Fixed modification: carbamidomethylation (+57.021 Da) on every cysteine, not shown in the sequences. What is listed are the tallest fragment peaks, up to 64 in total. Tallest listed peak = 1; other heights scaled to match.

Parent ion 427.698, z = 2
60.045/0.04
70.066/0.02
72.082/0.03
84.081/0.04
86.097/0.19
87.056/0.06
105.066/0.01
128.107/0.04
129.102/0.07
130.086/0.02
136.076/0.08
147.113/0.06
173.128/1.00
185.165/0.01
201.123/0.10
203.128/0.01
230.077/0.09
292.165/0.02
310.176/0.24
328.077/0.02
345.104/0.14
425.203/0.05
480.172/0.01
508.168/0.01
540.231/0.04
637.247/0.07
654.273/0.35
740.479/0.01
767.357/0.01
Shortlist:
1. SINDDYK (prob. 99%)
Chemical formula: C36H55N9O15 | Calculated mass: 853.3818 Da | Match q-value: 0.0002 | Residues the ladder does not order: none
Assigned peaks: 173.128: a2+ | 654.273: y5+ | 310.176: y2+ | 86.097: imm. L/I | 345.104: internal NDD | 201.123: b2+ | 230.077: internal ND | 136.076: imm. Y | 637.247: y5-NH3+ | 129.102: y1-H2O+ | 147.113: y1+ | 87.056: imm. N | 425.203: y3+ | 60.045: a1+ | 84.081: imm. K-NH3 | 540.231: y4+ | 130.086: y1-NH3+ | 292.165: y2-H2O+ | 508.168: internal NDDY | 767.357: y6+

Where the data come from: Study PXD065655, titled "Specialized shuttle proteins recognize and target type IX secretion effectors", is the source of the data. The biological material was derived from Flavobacterium johnsoniae. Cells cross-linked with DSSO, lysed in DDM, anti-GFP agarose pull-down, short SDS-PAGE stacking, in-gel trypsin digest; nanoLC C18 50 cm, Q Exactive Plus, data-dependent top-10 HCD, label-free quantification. Recorded for this sample: strain: CJ1827 (streptomycin-resistant derivative of ATCC 17061); material: cell lysate; medium: Casitone Yeast Extract (CYE); extract: anti-GFP co-immunoprecipitation after DSSO cross-linking. Enzymatic digestion was performed using trypsin. The measurements were made on Q Exactive Plus. Note that fragments of known charge are reported as if singly charged.